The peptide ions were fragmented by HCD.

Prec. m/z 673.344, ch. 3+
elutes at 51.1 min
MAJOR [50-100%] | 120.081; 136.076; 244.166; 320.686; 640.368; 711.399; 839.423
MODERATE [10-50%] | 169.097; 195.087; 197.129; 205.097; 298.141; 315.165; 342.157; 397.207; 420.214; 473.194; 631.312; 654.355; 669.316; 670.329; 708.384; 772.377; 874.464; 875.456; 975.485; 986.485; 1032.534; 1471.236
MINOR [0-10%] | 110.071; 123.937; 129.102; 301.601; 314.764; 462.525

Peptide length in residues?
Its length is 19 residues.

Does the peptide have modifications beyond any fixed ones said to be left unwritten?
Nope.

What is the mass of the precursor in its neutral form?
2017.010 Da; that is (m/z − 1.00728) times 3.

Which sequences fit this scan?
GHFMPVLGFGTYAPAEVPK, probability 0.99

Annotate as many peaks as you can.
244.166 -> y2, 640.368 -> y6, 320.686 -> y6++, 711.399 -> y7, 874.464 -> y8, 1032.534 -> y10, 195.087 -> b2, 342.157 -> b3, 473.194 -> b4, 669.316 -> b6, 839.423 -> b8, 420.214 -> b8++, 986.485 -> b9, 129.102 -> y1-H2O, 169.097 -> int AP, 197.129 -> int PV, 205.097 -> int GF, 298.141 -> int PAE, 397.207 -> int PAEV, 110.071 -> imm. H, 120.081 -> imm. F, 136.076 -> imm. Y

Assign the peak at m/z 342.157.
The peak at m/z 342.157 is the ion b3, which here means the first 3 residues (GHF), charge 1+.